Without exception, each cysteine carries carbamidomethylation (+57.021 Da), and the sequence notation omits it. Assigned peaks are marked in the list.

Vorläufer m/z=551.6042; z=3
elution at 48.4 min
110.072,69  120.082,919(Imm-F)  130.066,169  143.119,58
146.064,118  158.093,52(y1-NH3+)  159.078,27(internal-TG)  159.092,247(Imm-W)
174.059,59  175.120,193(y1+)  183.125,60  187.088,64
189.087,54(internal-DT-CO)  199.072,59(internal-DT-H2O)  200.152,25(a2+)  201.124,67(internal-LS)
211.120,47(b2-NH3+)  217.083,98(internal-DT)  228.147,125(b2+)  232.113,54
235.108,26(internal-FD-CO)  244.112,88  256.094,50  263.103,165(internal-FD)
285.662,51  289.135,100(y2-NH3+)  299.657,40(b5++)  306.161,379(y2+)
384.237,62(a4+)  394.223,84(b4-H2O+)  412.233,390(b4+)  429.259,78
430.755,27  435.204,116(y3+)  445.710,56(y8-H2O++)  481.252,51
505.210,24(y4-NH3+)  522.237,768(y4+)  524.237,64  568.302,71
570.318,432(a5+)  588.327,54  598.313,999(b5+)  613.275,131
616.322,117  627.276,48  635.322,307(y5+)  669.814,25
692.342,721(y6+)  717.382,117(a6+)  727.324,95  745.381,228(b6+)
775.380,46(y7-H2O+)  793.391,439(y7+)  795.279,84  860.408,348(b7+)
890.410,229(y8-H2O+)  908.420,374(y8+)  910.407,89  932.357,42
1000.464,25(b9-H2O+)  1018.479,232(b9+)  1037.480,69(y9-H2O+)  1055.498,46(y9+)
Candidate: RAPSWFDTGLSEMR
Probability: 99%
Close rivals: -
Modifications: none | Formula: C72H109N21O22S | Calculated mass: 1651.7777 Da | Protein: Alpha-crystallin B chain (CRYAB, P02511) | Location: 56-69 | Organism: Homo sapiens | Observed mass: 1651.791 Da

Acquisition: The sample comes from Homo sapiens. Fragmentation technique: HCD.